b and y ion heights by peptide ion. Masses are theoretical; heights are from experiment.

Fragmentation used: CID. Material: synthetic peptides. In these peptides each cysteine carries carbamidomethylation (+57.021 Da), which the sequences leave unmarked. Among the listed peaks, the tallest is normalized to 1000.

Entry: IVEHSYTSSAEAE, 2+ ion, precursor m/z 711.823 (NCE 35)
219.098 : 100 [y2]
348.140 : 40 [y3]
419.177 : 40 [y4]
479.261 : 10 [b4]
506.209 : 70 [y5]
538.256 : 50 [b10^2+]
566.293 : 20 [b5]
593.241 : 170 [y6]
602.778 : 510 [b11^2+]
605.747 : 30 [y11^2+]
638.296 : 1000 [b12^2+]
655.281 : 20 [y12^2+]
694.289 : 230 [y7]
729.357 : 90 [b6]
830.404 : 170 [b7]
917.436 : 110 [b8]
944.384 : 20 [y9]
1004.468 : 110 [b9]
1075.505 : 190 [b10]
1081.443 : 20 [y10]
1204.548 : 480 [b11]
1210.486 : 30 [y11]
1275.585 : 100 [b12]

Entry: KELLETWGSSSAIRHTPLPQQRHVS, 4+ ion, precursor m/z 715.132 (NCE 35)
258.145 : 30 [b2]
342.177 : 30 [y3]
354.533 : 50 [y9^3+]
371.229 : 60 [b3]
426.228 : 300 [y7^2+]
479.256 : 30 [b8^2+]
482.770 : 20 [y8^2+]
484.313 : 60 [b4]
485.936 : 10 [y12^3+]
498.278 : 30 [y4]
522.772 : 10 [b9^2+]
523.630 : 40 [y13^3+]
531.296 : 160 [y9^2+]
566.288 : 50 [b10^2+]
576.320 : 30 [y15^3+]
581.820 : 100 [y10^2+]
599.648 : 120 [b16^3+]
605.331 : 90 [y16^3+]
613.356 : 80 [b5]
626.337 : 130 [y5]
631.999 : 30 [b17^3+]
634.342 : 70 [y17^3+]
645.322 : 10 [b12^2+]
650.349 : 40 [y11^2+]
653.349 : 280 [y18^3+]
669.693 : 390 [b18^3+]
701.864 : 120 [b13^2+]
728.400 : 60 [y12^2+]
744.731 : 30 [b20^3+]
749.058 : 240 [y20^3+]
754.395 : 80 [y6]
779.915 : 40 [b14^2+]
784.942 : 90 [y13^2+]
787.417 : 80 [b21^3+]
792.072 : 380 [y21^3+]
820.461 : 100 [y14^2+]
829.767 : 290 [y22^3+]
839.450 : 160 [b22^3+]
848.444 : 120 [b15^2+]
851.448 : 610 [y7]
863.977 : 130 [y15^2+]
867.461 : 540 [y23^3+]
885.137 : 810 [b23^3+]
898.968 : 320 [b16^2+]
900.483 : 110 [b7]
907.493 : 160 [y16^2+]
910.475 : 1000 [y24^3+]
918.160 : 60 [b24^3+]
947.495 : 30 [b17^2+]
951.009 : 180 [y17^2+]
957.504 : 70 [b8]
964.532 : 30 [y8]
979.519 : 370 [y18^2+]
1004.037 : 370 [b18^2+]
1044.536 : 30 [b9]
1052.563 : 20 [b19^2+]
1061.585 : 150 [y9]
1072.559 : 140 [y19^2+]
1123.083 : 80 [y20^2+]
1187.604 : 60 [y21^2+]
1300.688 : 10 [y23^2+]

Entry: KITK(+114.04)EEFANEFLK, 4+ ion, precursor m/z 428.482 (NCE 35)
147.113 : 130 [y1]
204.136 : 60 [y3^2+]
242.186 : 160 [b2]
260.197 : 520 [y2]
268.658 : 50 [y4^2+]
281.824 : 40 [b6^3+]
293.190 : 100 [b4^2+]
325.679 : 210 [y5^2+]
330.847 : 180 [b7^3+]
343.234 : 270 [b3]
354.526 : 580 [b8^3+]
357.711 : 210 [b5^2+]
361.198 : 190 [y6^2+]
392.540 : 380 [b9^3+]
407.265 : 650 [y3]
422.232 : 90 [b6^2+]
434.732 : 20 [y7^2+]
435.554 : 180 [b10^3+]
484.577 : 70 [b11^3+]
490.581 : 90 [y11^3+]
495.766 : 1000 [b7^2+]
499.253 : 160 [y8^2+]
522.272 : 180 [b12^3+]
528.275 : 150 [y12^3+]
531.285 : 440 [b8^2+]
536.308 : 360 [y4]
563.774 : 40 [y9^2+]
585.372 : 140 [b4]
588.306 : 300 [b9^2+]
650.351 : 390 [y5]
652.828 : 490 [b10^2+]
714.414 : 10 [b5]
721.388 : 70 [y6]
726.362 : 130 [b11^2+]

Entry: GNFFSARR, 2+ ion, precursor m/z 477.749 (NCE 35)
172.072 : 432 [b2]
175.119 : 716 [y1]
245.148 : 81 [y4^2+]
319.140 : 824 [b3]
331.220 : 54 [y2]
392.217 : 648 [y6^2+]
402.257 : 135 [y3]
449.238 : 203 [y7^2+]
466.208 : 68 [b4]
489.289 : 270 [y4]
553.241 : 14 [b5]
624.278 : 14 [b6]
636.358 : 257 [y5]
780.379 : 1000 [b7]
783.426 : 68 [y6]

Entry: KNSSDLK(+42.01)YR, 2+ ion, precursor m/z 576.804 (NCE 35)
175.119 : 30 [y1]
209.108 : 30 [b4^2+]
243.145 : 50 [b2]
266.622 : 10 [b5^2+]
311.190 : 10 [y4^2+]
330.177 : 30 [b3]
338.182 : 90 [y2]
412.219 : 30 [y6^2+]
417.209 : 20 [b4]
455.735 : 30 [y7^2+]
489.748 : 50 [b8^2+]
508.288 : 140 [y3]
512.757 : 190 [y8^2+]
532.236 : 330 [b5]
621.372 : 540 [y4]
645.320 : 40 [b6]
736.399 : 200 [y5]
815.426 : 70 [b7]
823.431 : 180 [y6]
910.463 : 470 [y7]
978.489 : 60 [b8]
1024.506 : 1000 [y8]

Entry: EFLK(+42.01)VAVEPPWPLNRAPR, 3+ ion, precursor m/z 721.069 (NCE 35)
277.118 : 20 [b2]
390.202 : 30 [b3]
412.248 : 30 [y7^2+]
528.292 : 20 [b9^2+]
553.815 : 20 [y9^2+]
560.308 : 80 [b4]
576.819 : 10 [b10^2+]
602.341 : 1000 [y10^2+]
613.353 : 60 [y5]
659.376 : 140 [b5]
666.862 : 520 [y11^2+]
669.858 : 20 [b11^2+]
730.413 : 20 [b6]
751.915 : 990 [y13^2+]
801.449 : 820 [y14^2+]
823.490 : 20 [y7]
829.482 : 70 [b7]
831.948 : 10 [b14^2+]
886.502 : 240 [y15^2+]
909.999 : 40 [b15^2+]
943.044 : 130 [y16^2+]
945.517 : 20 [b16^2+]
958.524 : 110 [b8]
994.044 : 20 [b17^2+]
1016.578 : 20 [y17^2+]

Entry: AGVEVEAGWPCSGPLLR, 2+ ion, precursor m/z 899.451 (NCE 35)
288.203 : 30 [y2]
357.177 : 60 [b4]
450.242 : 70 [y8^2+]
456.245 : 80 [b5]
498.340 : 180 [y4]
543.282 : 40 [y9^2+]
555.361 : 260 [y5]
585.288 : 130 [b6]
607.311 : 10 [y11^2+]
642.393 : 270 [y6]
656.325 : 260 [b7]
671.832 : 70 [y12^2+]
713.346 : 350 [b8]
721.366 : 40 [y13^2+]
785.888 : 50 [y14^2+]
802.424 : 120 [y7]
835.422 : 50 [y15^2+]
996.479 : 50 [b10]
1085.556 : 620 [y9]
1142.578 : 1000 [y10]
1156.509 : 70 [b11]
1213.615 : 470 [y11]
1243.541 : 90 [b12]
1300.563 : 70 [b13]
1342.657 : 320 [y12]
1441.726 : 70 [y13]
1510.699 : 40 [b15]
1623.784 : 130 [b16]

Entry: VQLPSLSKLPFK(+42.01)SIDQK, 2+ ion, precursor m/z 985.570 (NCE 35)
275.171 : 10 [y2]
341.218 : 60 [b3]
390.198 : 70 [y3]
427.261 : 50 [b8^2+]
483.803 : 40 [b9^2+]
502.774 : 40 [y8^2+]
503.282 : 50 [y4]
525.303 : 10 [b5]
532.329 : 10 [b10^2+]
590.314 : 450 [y5]
638.387 : 80 [b6]
666.880 : 20 [y11^2+]
690.916 : 60 [b12^2+]
723.422 : 40 [y12^2+]
725.419 : 90 [b7]
760.420 : 130 [y6]
766.938 : 10 [y13^2+]
815.464 : 540 [y14^2+]
848.488 : 50 [b15^2+]
853.514 : 300 [b8]
872.006 : 760 [y15^2+]
907.488 : 90 [y7]
912.517 : 130 [b16^2+]
936.035 : 30 [y16^2+]
966.598 : 860 [b9]
1004.541 : 1000 [y8]
1063.651 : 20 [b10]
1117.625 : 460 [y9]
1210.719 : 90 [b11]
1245.720 : 160 [y10]
1332.752 : 280 [y11]
1380.825 : 200 [b12]
1445.836 : 50 [y12]
1467.857 : 20 [b13]
1532.868 : 40 [y13]
1580.941 : 80 [b14]
1629.921 : 300 [y14]
1695.968 : 420 [b15]
1743.005 : 50 [y15]
1824.027 : 10 [b16]

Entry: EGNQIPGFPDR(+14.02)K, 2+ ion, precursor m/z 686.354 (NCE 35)
301.114 : 10 [b3]
317.230 : 60 [y2]
415.730 : 20 [y7^2+]
429.173 : 50 [b4]
432.257 : 10 [y3]
529.309 : 110 [y4]
536.301 : 10 [y9^2+]
542.257 : 140 [b5]
593.322 : 20 [y10^2+]
613.302 : 10 [b11^2+]
621.833 : 90 [y11^2+]
676.378 : 90 [y5]
733.399 : 20 [y6]
830.452 : 1000 [y7]
843.400 : 50 [b8]
943.536 : 50 [y8]
1055.479 : 30 [b10]

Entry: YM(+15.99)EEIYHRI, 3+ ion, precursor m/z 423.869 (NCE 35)
132.102 : 20 [y1]
213.135 : 110 [y3^2+]
288.203 : 130 [y2]
294.666 : 390 [y4^2+]
311.106 : 190 [b2]
351.208 : 170 [y5^2+]
415.730 : 140 [y6^2+]
425.262 : 40 [y3]
440.149 : 40 [b3]
480.251 : 1000 [y7^2+]
491.702 : 50 [b7^2+]
553.769 : 980 [y8^2+]
569.191 : 220 [b4]
569.753 : 110 [b8^2+]
588.325 : 370 [y4]
682.275 : 170 [b5]
701.409 : 70 [y5]
830.452 : 20 [y6]

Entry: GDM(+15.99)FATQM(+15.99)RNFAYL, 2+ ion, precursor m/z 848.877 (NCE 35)
295.165 : 60 [y2]
366.202 : 10 [y3]
538.197 : 30 [b5]
615.800 : 10 [y10^2+]
639.244 : 20 [b6]
666.279 : 80 [b11^2+]
689.335 : 10 [y11^2+]
701.798 : 290 [b12^2+]
762.852 : 20 [y12^2+]
767.303 : 30 [b7]
783.415 : 1000 [y6]
914.338 : 20 [b8]
930.450 : 60 [y7]
1058.509 : 50 [y8]
1070.439 : 30 [b9]
1159.556 : 90 [y9]
1184.482 : 40 [b10]
1230.594 : 40 [y10]
1331.551 : 80 [b11]
1377.662 : 10 [y11]
1402.588 : 160 [b12]